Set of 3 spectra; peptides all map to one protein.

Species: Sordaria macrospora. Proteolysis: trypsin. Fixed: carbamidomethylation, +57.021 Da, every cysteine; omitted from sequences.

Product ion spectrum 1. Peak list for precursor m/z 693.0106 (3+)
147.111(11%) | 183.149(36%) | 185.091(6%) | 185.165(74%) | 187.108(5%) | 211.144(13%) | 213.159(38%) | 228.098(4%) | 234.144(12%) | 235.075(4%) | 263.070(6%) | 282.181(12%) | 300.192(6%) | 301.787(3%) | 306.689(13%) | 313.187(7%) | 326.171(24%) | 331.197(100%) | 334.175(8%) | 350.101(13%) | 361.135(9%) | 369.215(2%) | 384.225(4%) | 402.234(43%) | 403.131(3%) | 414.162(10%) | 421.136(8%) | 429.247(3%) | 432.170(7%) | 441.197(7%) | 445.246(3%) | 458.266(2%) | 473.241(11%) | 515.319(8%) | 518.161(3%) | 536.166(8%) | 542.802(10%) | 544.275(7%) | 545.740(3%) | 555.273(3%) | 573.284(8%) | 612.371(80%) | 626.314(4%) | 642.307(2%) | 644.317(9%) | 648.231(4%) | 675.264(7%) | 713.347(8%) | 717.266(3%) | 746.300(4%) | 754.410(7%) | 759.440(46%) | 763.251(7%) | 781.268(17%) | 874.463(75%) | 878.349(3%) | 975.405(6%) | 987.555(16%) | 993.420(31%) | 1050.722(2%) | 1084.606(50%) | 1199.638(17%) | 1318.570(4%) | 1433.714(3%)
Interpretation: IVSSADASM[+15.9949]DPIDFPIAPSK (prob. 99%)
Labelled peaks: 147.111: y1; 183.149: int(PI-CO); 185.091: int(PS); 185.165: a2; 187.108: int(VS); 211.144: int(PI); 213.159: b2; 234.144: y2; 235.075: int(SM[+15.9949]); 263.070: int(M[+15.9949]D); 282.181: b3-H2O; 300.192: b3; 306.689: y6++; 313.187: y3-H2O; 326.171: int(DPI); 331.197: y3; 350.101: int(SM[+15.9949]D); 361.135: int(SSAD); 369.215: b4-H2O; 384.225: y4-H2O; 402.234: y4; 421.136: int(DASM[+15.9949]); 429.247: int(FPIA); 441.197: int(DPID); 458.266: b5; 473.241: int(PIDF); 515.319: y5; 542.802: y10++; 555.273: b6-H2O; 573.284: b6; 612.371: y6; 626.314: b7-H2O; 644.317: b7; 713.347: b8-H2O; 759.440: y7; 874.463: y8; 975.405: b10-H2O; 987.555: y9; 993.420: b10; 1084.606: y10; 1199.638: y11; 1318.570: b13; 1433.714: y13

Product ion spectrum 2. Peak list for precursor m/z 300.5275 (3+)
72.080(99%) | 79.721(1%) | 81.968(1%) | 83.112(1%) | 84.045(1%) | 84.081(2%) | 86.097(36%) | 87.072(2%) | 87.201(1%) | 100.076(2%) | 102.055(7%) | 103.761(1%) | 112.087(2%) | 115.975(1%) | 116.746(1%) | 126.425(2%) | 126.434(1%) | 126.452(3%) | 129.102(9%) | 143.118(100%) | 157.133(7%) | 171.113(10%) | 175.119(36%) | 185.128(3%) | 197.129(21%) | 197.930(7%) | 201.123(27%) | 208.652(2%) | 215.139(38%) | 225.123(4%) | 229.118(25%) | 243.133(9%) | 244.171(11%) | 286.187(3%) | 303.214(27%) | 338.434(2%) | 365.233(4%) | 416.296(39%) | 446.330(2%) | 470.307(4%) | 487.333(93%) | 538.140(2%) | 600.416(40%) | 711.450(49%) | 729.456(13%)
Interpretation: AVELALKR (prob. 99%)
Labelled peaks: 72.080: immonium V; 84.045: immonium E-H2O; 84.081: immonium K-NH3; 86.097: immonium L/I; 102.055: immonium E; 112.087: immonium R-NH3; 143.118: a2; 157.133: int(LA-CO); 171.113: b2; 175.119: y1; 185.128: int(LA); 201.123: int(VE-CO); 208.652: y3++; 215.139: int(EL-CO); 225.123: int(EL-H2O); 229.118: int(VE); 243.133: int(EL); 244.171: y4++; 286.187: y2-NH3; 303.214: y2; 365.233: y6++; 416.296: y3; 470.307: y4-NH3; 487.333: y4; 600.416: y5; 711.450: y6-H2O; 729.456: y6

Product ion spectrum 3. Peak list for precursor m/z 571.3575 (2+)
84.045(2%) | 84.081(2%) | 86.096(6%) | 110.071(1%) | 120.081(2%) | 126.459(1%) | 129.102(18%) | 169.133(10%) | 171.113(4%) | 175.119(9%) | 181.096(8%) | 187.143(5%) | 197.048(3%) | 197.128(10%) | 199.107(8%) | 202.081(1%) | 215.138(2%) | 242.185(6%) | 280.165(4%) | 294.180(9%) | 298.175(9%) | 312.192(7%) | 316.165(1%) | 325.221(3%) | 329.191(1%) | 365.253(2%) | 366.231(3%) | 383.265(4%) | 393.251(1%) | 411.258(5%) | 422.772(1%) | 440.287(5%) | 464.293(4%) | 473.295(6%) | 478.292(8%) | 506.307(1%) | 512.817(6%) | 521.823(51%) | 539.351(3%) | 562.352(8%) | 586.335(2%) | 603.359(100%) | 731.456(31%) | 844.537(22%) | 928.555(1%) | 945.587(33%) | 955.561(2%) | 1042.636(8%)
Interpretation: VPTLKPAFIR (prob. 99%)
Labelled peaks: 84.081: immonium K-NH3; 86.096: immonium L/I; 120.081: immonium F; 169.133: a2; 171.113: int(PT-CO); 175.119: y1; 181.096: int(PT-H2O); 187.143: int(TL-CO); 197.128: b2; 199.107: int(PT); 215.138: int(TL); 242.185: int(LK); 280.165: b3-H2O; 294.180: int(PTL-H2O); 298.175: b3; 312.192: int(PTL); 316.165: int(PAF); 366.231: y6++; 383.265: a4; 393.251: b4-H2O; 411.258: b4; 422.772: y7++; 440.287: int(PTLK); 464.293: y8-H2O++; 473.295: y8++; 506.307: y4; 512.817: y9-H2O++; 521.823: y9++; 539.351: b5; 562.352: precursor-H2O++; 586.335: y5-NH3; 603.359: y5; 731.456: y6; 844.537: y7; 928.555: y8-NH3; 945.587: y8; 1042.636: y9

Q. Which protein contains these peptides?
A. acetyl-CoA C-acetyltransferase (SMACR_04779, A0A8S9A127).

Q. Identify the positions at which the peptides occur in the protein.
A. VPTLKPAFIR (261-270), IVSSADASMDPIDFPIAPSK (312-331), AVELALKR (332-339).

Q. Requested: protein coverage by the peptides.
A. Covered residues: 38/430 (9%).